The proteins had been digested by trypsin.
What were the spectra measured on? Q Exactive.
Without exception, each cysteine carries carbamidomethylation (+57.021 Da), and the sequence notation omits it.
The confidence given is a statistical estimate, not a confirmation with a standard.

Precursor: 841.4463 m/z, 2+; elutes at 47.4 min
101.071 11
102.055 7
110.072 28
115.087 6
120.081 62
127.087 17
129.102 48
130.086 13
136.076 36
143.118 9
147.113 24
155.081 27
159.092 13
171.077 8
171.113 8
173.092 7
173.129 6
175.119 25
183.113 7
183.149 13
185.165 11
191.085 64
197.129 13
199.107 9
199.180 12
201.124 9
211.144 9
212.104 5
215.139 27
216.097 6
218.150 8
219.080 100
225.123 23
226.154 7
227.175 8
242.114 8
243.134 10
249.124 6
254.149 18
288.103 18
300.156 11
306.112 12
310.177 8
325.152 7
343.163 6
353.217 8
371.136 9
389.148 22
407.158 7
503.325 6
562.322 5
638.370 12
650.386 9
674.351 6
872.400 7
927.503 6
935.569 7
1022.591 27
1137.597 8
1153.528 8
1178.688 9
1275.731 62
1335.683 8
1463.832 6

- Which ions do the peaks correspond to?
  y1 = 147.11, y2 = 218.15, y5 = 503.33, y6 = 650.39, y9 = 935.57, y10 = 1022.59, y12 = 1178.69, y13 = 1275.73, y13(2+) = 638.37, y15 = 1463.83, b2 = 219.08, b3 = 306.11, b4 = 407.16, y1-H2O = 129.10, y1-NH3 = 130.09, y2-NH3 = 201.12, b2-CH4SO = 155.08, b3-CH4SO = 242.11, b3-H2O = 288.10, b4-CH4SO = 343.16, b4-H2O = 389.15, a2 = 191.09, TP-CO internal = 171.11, AT internal = 173.09, TL-H2O internal = 197.13, TP internal = 199.11, TL internal = 215.14, FT internal = 249.12, PGV internal = 254.15, immonium F = 120.08

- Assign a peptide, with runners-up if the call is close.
  * M[+15.9949]ASTPGVSATLFTALAK, 99%

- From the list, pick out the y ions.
  y1, y2, y5, y6, y9, y10, y12, y13 and y15.

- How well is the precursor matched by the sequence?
  With a calculated m/z of 841.4451, the error comes to +1.4 ppm.